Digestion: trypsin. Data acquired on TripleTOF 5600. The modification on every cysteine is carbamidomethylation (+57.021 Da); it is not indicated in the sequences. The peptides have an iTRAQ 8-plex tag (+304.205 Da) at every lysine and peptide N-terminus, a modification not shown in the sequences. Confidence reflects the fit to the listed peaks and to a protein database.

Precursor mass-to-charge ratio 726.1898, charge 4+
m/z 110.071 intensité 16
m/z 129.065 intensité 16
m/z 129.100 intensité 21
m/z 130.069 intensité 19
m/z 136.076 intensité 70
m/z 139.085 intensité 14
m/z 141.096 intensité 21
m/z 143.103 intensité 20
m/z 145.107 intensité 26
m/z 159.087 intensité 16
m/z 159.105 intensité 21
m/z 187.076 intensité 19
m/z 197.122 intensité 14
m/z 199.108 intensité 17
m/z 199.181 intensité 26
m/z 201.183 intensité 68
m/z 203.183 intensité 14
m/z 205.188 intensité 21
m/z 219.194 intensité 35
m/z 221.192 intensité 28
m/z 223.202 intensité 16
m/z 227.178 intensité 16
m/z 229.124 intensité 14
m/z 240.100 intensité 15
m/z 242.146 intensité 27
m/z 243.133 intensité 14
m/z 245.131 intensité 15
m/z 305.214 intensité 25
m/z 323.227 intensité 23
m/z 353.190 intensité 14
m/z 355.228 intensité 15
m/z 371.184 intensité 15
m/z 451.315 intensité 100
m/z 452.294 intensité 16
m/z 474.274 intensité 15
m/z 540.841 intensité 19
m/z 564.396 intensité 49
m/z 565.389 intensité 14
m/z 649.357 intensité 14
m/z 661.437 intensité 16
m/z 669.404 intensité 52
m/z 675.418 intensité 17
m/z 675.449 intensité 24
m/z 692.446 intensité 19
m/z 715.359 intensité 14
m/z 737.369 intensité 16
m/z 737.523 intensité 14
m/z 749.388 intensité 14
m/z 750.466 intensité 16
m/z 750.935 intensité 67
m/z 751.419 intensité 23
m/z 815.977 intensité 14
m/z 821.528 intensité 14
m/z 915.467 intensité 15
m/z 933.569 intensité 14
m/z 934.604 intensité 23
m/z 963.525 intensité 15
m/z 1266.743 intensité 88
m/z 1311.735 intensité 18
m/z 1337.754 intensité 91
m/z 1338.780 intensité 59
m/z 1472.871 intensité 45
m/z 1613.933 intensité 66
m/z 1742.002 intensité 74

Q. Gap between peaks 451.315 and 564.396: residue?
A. The difference is 113.081, which corresponds to leucine or isoleucine (L/I), residue mass 113.084.

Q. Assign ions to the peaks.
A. 451.315 = y1, 564.396 = y2, 934.604 = y5, 737.523 = b1, 540.841 = b4++, 1266.743 = b6, 669.404 = b7++, 750.935 = b8++, 1613.933 = b9, 1742.002 = b10, 692.446 = y9-H2O++, 136.076 = imm Y, 305.214 = whole tag

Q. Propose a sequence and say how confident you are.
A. KLTEADAYLQILIEQLK, secure, 99%

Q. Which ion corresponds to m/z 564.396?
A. Peak m/z 564.396 -> y2: the last 2 residues (LK), charge 1+.